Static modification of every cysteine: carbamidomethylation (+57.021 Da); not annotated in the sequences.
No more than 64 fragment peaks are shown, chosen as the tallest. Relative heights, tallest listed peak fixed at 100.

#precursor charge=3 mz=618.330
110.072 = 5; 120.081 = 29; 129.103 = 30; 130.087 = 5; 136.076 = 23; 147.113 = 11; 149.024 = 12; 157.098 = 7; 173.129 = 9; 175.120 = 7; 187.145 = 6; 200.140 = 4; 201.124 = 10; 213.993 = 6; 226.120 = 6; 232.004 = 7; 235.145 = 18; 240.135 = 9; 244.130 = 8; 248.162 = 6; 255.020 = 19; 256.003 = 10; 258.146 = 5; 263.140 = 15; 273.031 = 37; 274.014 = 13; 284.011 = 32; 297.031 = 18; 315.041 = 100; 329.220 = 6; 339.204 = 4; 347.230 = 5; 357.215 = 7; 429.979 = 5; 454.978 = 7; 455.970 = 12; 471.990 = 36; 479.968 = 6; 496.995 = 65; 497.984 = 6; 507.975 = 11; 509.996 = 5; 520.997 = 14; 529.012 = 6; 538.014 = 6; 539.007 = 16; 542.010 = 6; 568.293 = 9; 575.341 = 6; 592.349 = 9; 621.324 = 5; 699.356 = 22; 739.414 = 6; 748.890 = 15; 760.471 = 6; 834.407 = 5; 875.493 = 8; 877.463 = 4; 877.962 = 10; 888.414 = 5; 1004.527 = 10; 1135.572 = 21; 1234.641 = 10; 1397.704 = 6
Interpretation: VGSLVYVMEDGKVEVTK, probability 99%
Modified residues: none
Formula: C82H137N19O27S
Matched intensity: 29%
Cleavages seen: 13 of 16
Neutral mass: 1851.968 Da
Peak annotations: 129.103 = a2, 136.076 = Y immonium, 699.356 = y12^2, 1135.572 = y10, 748.890 = y13^2, 147.113 = y1, 1004.527 = y9, 1234.641 = y11, 568.293 = y10^2, 240.135 = int. GSL-H2O, 244.130 = b3, 875.493 = y8, 157.098 = b2, 357.215 = b4, 575.341 = y5, 329.220 = y3-H2O, 248.162 = y2, 1397.704 = y12, 226.120 = b3-H2O, 258.146 = int. GSL, 347.230 = y3, 130.087 = y1-NH3, 877.463 = y16^2, 339.204 = b4-H2O

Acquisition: The sample under study is from Homo sapiens. Method used for fragmentation: HCD.